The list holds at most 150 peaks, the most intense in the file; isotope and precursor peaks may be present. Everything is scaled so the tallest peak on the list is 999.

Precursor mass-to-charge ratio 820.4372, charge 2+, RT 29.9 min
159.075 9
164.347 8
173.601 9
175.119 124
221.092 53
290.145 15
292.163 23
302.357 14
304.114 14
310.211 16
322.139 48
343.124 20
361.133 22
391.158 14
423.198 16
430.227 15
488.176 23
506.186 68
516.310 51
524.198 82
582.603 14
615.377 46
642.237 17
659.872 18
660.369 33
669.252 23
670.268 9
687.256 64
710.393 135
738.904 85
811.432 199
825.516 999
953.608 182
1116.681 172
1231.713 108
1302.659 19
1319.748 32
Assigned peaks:
175.119,y1
290.145,y2
516.310,y4
615.377,y5
825.516,y7
953.608,y8
1116.681,y9
1231.713,y10
659.872,y11++
710.393,y12++
738.904,y13++
221.092,b2
322.139,b3
524.198,b5
687.256,b6
391.158,b4-H2O
506.186,b5-H2O
669.252,b6-H2O
811.432,parent-H2O++
159.075,internal GT
292.163,internal YK
304.114,internal TSD
310.211,internal PIV
361.133,internal GTSD
Sequence: YGTSDYKPIVLIDR
Confidence: 99%
Mods: none; Theoretical neutral mass: 1638.8617 Da; Error: -1.1 ppm; Explained intensity: 92%; Precursor neutral mass: 1638.860 Da; Stretches of unproven order: P8-I9

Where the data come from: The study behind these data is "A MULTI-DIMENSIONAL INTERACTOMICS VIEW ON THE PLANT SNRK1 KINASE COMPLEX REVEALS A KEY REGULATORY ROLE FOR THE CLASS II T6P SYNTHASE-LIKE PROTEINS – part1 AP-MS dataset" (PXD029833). Origin (species): Arabidopsis thaliana. Proteolysis: trypsin.